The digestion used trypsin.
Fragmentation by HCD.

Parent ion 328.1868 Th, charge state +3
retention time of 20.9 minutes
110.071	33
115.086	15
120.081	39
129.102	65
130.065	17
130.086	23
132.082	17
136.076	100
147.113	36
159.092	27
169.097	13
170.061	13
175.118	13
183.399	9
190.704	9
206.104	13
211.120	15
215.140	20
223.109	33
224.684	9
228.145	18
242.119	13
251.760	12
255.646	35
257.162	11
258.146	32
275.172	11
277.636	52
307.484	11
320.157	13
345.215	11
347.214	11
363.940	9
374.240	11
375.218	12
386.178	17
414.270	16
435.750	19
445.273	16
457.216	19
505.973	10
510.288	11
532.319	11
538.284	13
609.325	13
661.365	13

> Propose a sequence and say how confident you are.
ARFYAVQK
Assignment confidence: 0.99
Alternatives: -

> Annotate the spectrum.
147.113,y1
275.172,y2
374.240,y3
445.273,y4
228.145,b2
375.218,b3
538.284,b4
609.325,b5
129.102,y1-18
130.086,y1-17
257.162,y2-18
258.146,y2-17
211.120,b2-17
347.214,a3
120.081,imm F
136.076,imm Y

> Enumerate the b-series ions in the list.
b2, b3, b4 and b5.